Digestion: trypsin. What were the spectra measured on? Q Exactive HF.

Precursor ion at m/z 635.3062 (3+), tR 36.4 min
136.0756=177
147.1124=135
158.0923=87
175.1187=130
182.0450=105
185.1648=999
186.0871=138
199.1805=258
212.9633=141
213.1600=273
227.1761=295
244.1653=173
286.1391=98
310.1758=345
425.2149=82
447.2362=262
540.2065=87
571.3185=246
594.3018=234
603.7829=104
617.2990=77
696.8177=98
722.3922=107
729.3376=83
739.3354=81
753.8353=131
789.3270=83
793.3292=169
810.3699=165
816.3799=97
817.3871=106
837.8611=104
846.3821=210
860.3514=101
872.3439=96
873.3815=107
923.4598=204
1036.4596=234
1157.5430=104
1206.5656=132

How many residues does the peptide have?
The peptide has 16 residues.

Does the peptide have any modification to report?
Yes, modified as follows: trioxidation on C11.

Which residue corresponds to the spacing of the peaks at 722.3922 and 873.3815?
The gap amounts to 150.9893; the matching residue is cysteine (C) with trioxidation at residue mass 150.9939.

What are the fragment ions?
a2+ at 185.1648; y2+ at 310.1758; b2+ at 213.1600; y3+ at 447.2362; y4+ at 594.3018; y7+ at 1036.4596; y14++ at 846.3821; imm Y at 136.0756; int. NA at 186.0871; y1+ at 147.1124; y9+ at 1206.5656; y12++ at 753.8353; y6+ at 873.3815; y5+ at 722.3922; y9++ at 603.7829; y14-NH3++ at 837.8611; y11++ at 696.8177; int. NA-CO at 158.0923; b13++ at 729.3376

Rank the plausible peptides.
1) LVNANGEAVYC[Trioxidation]KFHYK, 90%

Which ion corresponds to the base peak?
mz=185.1648; ion=a2+; description=the first 2 residues (LV), charge 1+, minus CO

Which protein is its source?
Catalase (CAT, P00432), residues 222 to 237.

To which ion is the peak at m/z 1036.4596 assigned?
The annotation at m/z 1036.4596 is y7+, which stands for the last 7 residues (YCKFHYK), charge 1+.